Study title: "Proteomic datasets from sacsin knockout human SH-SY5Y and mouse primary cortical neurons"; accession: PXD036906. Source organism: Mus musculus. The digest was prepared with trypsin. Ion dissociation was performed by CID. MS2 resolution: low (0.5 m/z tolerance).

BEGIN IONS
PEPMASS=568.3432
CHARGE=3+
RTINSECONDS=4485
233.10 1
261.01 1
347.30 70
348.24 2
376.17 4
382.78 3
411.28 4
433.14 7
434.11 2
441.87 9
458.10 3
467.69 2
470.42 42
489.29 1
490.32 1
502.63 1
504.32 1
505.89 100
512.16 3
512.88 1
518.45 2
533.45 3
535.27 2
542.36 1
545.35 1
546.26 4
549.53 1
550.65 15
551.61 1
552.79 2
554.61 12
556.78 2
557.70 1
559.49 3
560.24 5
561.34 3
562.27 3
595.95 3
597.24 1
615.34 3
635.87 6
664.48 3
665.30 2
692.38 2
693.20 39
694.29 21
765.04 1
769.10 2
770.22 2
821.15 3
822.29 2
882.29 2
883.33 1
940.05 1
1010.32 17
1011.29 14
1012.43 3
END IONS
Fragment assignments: 376.17 (y1) | 433.14 (y2) | 693.20 (y4) | 347.30 (y4^2) | 382.78 (y5^2) | 821.15 (y6) | 411.28 (y6^2) | 441.87 (b6^2) | 470.42 (b7^2) | 1010.32 (b8) | 505.89 (b8^2) | 554.61 (b9^2) | 635.87 (b10^2) | 664.48 (b11^2) | 434.11 (y2 isotope) | 694.29 (y4 isotope)
First choice: [TMT6plex]-SPELLLGAPYGK[TMT6plex] (0.99)
Calculated mass: 1702.0071 Da | Precursor error: +0.4 ppm | Explained intensity: 77% | Backbone bonds with an ion: 6 of 11 | Protein match: Cyclin-dependent kinase-like 5 (Cdkl5, Q3UTQ8) | Residues: 179-190 | Taxon: Mus musculus | Order not shown by the fragments: S1-L6